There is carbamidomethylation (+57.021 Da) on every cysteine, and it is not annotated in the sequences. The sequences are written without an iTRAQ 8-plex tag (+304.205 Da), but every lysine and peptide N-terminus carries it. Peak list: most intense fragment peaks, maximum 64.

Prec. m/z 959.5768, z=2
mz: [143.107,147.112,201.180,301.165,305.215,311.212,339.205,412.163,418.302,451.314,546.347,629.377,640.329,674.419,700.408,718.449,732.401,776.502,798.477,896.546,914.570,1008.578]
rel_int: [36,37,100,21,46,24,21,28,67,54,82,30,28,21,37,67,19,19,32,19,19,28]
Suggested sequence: LQTAPVPMPDLK
How sure: 0.90
Calculated monoisotopic mass: 1917.1219 Da; Precursor error: +8.9 ppm; Bond coverage: 3 of 11; Measured neutral mass: 1917.139 Da; Order not fixed by the main ion series: Q2-A4, P5-V6, P7-K12
Fragment assignments: 305.215 whole tag | 418.302 b1 | 718.449 b4 | 798.477 b5-NH3 | 914.570 b6

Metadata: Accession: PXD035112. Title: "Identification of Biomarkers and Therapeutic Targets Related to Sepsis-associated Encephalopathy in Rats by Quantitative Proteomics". Organism: Rattus norvegicus. The study looks for brain proteins altered in sepsis-associated encephalopathy in a rat model. Rats got cecal ligation and puncture (CLP) or sham surgery, whole brains were taken 24 h later, and pooled brain lysates from both groups were compared by isobaric-labelled quantitative proteomics. Proteins were cut into peptides with trypsin. The spectra were recorded on TripleTOF 5600.